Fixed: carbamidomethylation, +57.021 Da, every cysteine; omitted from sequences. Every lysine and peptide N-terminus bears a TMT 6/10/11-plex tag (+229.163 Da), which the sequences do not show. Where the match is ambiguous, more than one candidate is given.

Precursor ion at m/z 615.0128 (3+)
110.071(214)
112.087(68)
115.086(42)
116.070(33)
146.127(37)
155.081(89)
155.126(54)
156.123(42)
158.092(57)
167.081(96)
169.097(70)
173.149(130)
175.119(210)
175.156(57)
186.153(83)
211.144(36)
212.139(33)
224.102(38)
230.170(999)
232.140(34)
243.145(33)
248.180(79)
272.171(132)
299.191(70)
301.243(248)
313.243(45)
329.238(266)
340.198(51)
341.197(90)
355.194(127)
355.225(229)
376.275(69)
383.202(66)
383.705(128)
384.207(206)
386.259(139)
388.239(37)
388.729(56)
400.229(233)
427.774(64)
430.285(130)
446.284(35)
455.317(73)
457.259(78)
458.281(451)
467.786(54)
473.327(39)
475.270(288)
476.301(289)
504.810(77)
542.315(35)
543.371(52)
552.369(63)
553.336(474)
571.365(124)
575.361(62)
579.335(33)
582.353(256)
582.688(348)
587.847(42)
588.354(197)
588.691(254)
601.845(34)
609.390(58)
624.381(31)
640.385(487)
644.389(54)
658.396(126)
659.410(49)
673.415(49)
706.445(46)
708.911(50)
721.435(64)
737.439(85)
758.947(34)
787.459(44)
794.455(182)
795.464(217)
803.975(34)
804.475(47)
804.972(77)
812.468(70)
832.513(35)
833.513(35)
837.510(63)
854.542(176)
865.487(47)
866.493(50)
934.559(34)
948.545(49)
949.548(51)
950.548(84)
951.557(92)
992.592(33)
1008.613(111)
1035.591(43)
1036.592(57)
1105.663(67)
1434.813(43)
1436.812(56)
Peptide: VELS(+79.97)PGPPKPAGR [confident, 99%]
Formula: C74[13C]8H138N19[15N]2O24P; Calculated monoisotopic mass: 1842.0170 Da; Precursor mass error: -0.2 ppm; Share of listed intensity explained: 56%; Backbone bonds with an ion: 10 of 12; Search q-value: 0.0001; Protein's organism: Homo sapiens
Labelled peaks:
mz,ion
175.119,y1
232.140,y2
400.229,y4
854.542,y6
427.774,y6(2+)
476.301,y7(2+)
1008.613,y8
504.810,y8(2+)
1105.663,y9
553.336,y9(2+)
329.238,b1
458.281,b2
571.365,b3
158.092,y1-NH3
383.202,y4-NH3
837.510,y6-NH3
934.559,y7-NH3
467.786,y7-NH3(2+)
587.847,y10-H3PO4(2+)
644.389,y11-H3PO4(2+)
708.911,y12-H3PO4(2+)
640.385,b4-H3PO4
737.439,b5-H3PO4
794.455,b6-H3PO4
673.415,b9-H3PO4(2+)
301.243,a1
430.285,a2
543.371,a3
582.353,parent-H3PO4(3+)
155.081,int. PG
169.097,int. PA
455.317,int. PK
552.369,int. PPK
609.390,int. GPPK
706.445,int. PGPPK
112.087,immonium R-NH3
230.170,cleaved tag
582.688,parent-H3PO4(3+) iso1

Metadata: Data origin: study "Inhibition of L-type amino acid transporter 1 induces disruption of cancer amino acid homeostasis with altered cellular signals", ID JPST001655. Biological source: Homo sapiens. Recorded for this sample: material: biliary tract cancer cells; strain: KKU-100; time: 15 min; extract: Fe(III)-IMAC phosphopeptide enrichment. For digestion, trypsin was used. The mass spectrometer was Q Exactive.